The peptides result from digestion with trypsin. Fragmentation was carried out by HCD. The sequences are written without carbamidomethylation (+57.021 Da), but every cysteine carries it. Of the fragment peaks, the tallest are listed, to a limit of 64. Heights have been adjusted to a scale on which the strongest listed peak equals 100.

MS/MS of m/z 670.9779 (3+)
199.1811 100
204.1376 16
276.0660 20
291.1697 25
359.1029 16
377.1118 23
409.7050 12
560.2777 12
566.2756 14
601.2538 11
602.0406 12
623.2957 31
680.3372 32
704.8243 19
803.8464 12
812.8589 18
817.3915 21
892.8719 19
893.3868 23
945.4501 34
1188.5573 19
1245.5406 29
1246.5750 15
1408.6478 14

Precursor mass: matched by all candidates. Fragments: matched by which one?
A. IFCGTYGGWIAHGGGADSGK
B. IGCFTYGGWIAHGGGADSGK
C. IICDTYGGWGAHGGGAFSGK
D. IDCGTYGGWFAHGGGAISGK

Candidate C, IICDTYGGWGAHGGGAFSGK. Matches among the b and y ions: 2 for A, 2 for B, 12 for C and 2 for D.

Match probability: 0.99
Assigned peaks: 199.1811 is a2+, 204.1376 is y2+, 276.0660 is internal CD, 291.1697 is y3+, 359.1029 is internal CDT-H2O, 377.1118 is internal CDT, 566.2756 is y12++, 623.2957 is y14++, 680.3372 is y8+, 704.8243 is y15++, 803.8464 is y17-H2O++, 812.8589 is y17++, 817.3915 is y9+, 892.8719 is y18++, 945.4501 is y11+, 1188.5573 is y13+, 1408.6478 is y15+